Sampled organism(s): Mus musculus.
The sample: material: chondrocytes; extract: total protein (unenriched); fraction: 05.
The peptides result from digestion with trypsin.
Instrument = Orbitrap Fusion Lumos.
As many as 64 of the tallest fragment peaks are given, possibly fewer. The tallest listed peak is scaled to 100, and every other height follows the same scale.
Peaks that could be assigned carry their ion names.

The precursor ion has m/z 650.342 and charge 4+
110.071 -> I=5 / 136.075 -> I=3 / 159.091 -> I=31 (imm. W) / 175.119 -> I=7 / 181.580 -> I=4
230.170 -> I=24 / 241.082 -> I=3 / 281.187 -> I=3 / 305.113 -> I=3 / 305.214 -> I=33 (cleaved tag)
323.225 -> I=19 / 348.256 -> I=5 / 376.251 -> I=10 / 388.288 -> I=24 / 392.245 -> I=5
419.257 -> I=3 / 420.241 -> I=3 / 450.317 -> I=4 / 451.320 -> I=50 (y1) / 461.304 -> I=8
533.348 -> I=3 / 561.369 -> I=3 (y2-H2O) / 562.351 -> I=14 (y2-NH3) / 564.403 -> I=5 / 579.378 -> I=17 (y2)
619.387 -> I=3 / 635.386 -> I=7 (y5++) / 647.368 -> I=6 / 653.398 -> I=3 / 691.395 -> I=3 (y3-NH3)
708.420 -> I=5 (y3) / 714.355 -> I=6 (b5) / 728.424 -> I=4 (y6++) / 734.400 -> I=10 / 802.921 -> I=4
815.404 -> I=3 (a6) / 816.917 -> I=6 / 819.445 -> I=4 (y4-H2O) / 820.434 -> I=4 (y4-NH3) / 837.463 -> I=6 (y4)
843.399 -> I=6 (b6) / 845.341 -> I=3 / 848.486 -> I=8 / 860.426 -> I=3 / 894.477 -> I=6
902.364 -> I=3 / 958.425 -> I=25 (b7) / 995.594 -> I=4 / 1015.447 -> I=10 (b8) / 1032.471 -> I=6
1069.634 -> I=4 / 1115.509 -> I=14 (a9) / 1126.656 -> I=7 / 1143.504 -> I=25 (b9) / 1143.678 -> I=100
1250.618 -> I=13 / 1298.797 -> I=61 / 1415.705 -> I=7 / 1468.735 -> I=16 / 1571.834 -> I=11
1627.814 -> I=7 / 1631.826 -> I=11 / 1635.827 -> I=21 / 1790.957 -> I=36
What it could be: {"LWREEEDGQWK(tmtpro)EEQK(tmtpro)": 0.99}
Modifications: a TMTpro tag on K11 and a TMTpro tag on K15
Calculated mass: 2597.3371 Da
Matched intensity: 35%
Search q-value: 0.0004
Protein match: Protein SEC13 homolog (Sec13, Q9D1M0)
Residues: 193-207
Taxon: Mus musculus
Precursor neutral mass: 2597.339 Da